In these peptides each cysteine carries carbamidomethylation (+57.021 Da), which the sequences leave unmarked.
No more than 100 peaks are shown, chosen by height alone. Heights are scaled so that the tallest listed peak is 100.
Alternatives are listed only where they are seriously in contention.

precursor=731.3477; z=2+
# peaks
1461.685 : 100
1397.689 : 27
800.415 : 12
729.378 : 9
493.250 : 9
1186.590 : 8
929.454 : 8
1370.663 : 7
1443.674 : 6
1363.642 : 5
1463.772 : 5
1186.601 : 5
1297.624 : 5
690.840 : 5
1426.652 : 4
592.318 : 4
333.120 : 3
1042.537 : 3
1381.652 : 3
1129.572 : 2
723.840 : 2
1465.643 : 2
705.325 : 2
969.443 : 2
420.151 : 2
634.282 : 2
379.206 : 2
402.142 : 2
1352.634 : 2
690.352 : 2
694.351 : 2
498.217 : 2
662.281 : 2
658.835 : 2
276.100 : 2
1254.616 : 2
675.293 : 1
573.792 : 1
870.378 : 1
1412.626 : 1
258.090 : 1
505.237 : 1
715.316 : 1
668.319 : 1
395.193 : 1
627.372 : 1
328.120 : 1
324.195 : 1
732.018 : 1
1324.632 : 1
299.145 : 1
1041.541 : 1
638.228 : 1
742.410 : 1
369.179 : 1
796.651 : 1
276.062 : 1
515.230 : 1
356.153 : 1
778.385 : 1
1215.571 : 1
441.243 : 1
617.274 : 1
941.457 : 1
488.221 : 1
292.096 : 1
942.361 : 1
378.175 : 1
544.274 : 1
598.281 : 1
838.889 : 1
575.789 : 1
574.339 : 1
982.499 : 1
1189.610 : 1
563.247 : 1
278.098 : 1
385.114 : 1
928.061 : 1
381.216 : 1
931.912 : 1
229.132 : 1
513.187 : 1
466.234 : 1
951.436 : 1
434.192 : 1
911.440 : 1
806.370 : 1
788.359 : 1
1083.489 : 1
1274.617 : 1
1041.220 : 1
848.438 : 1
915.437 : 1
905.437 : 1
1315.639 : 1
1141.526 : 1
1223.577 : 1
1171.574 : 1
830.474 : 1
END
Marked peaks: 379.206 is y3; 493.250 is y4; 592.318 is y5; 729.378 is y6; 800.415 is y7; 929.454 is y8; 1042.537 is y9; 1129.572 is y10; 1186.601 is y11; 276.100 is b2; 333.120 is b3; 420.151 is b4; 662.281 is b6; 870.378 is b8; 969.443 is b9; 1083.489 is b10; 911.440 is y8-H2O; 1297.624 is y12-NH3; 258.090 is b2-H2O; 356.153 is b4-CH4SO; 402.142 is b4-H2O; 515.230 is b5-H2O; 598.281 is b6-CH4SO; 951.436 is b9-H2O; 1223.577 is b12-CH4SO; 634.282 is a6; 1461.685 is prec
Candidates:
* M(ox)QGSLEAHVNGFR - 99%
Formula: C61H96N20O20S
Calculated mass: 1460.6830 Da
Backbone bonds with an ion: 9 of 12
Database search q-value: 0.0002

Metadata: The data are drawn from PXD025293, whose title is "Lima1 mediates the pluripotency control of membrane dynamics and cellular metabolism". The sample derives from Mus musculus. Experimental condition: treatment: proximity-dependent biotinylation of Lima1 interactors; extract: anti-biotin antibody enrichment of biotinylated peptides. Protein cleavage by trypsin. The instrument was timsTOF Pro. The software merged each recognised isotope cluster into one peak at charge 1.